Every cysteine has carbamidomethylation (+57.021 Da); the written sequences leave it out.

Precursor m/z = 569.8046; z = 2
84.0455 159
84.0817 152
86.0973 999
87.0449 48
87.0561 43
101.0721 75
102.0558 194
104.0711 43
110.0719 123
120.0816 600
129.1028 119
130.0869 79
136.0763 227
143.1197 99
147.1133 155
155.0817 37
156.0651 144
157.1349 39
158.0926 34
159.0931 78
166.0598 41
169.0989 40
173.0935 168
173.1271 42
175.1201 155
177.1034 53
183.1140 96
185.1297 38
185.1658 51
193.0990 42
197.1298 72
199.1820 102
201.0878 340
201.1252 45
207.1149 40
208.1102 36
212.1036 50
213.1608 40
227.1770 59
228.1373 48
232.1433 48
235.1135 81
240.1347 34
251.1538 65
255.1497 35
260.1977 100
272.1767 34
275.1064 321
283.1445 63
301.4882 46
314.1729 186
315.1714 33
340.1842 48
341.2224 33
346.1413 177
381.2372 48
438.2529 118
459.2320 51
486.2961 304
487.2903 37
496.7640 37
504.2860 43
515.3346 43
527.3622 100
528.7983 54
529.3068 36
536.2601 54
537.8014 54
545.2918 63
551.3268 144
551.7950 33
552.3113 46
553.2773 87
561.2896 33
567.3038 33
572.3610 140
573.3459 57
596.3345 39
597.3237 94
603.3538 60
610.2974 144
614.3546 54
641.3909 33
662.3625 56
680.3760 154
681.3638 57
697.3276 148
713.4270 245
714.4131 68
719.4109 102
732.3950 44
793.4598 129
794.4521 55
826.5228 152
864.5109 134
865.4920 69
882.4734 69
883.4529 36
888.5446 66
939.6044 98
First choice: (+27.99)-VM(+15.99)ALELGPHK (0.90)
Calculated monoisotopic mass: 1137.5852 Da
Precursor mass error: +8.3 ppm
Intensity explained: 35%
Backbone bonds with an ion: 6 of 9
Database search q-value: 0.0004
Source protein: L-xylulose reductase (DCXR, Q7Z4W1)
Protein positions: 162-171
Fragment ions: 147.1133 is y1, 438.2529 is y4, 551.3268 is y5, 680.3760 is y6, 793.4598 is y7, 864.5109 is y8, 275.1064 is b2, 346.1413 is b3, 459.2320 is b4, 129.1028 is y1-H2O, 130.0869 is y1-NH3, 662.3625 is y6-H2O, 537.8014 is parent-CH4SO^2, 561.2896 is parent-NH3^2, 314.1729 is int. ALE, 84.0455 is imm(E-H2O), 84.0817 is imm(K-NH3), 86.0973 is imm(L/I), 102.0558 is imm(E), 110.0719 is imm(H)

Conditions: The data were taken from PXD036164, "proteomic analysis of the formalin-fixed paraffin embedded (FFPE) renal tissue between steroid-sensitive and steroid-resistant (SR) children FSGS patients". Organism of origin: Homo sapiens. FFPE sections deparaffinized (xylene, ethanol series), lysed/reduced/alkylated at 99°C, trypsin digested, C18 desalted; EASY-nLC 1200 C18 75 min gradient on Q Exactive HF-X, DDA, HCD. Sample conditions: material: kidney biopsy, formalin-fixed paraffin-embedded; clinical group: focal segmental glomerulosclerosis (children). Protein cleavage by trypsin. Fragmentation mode: HCD.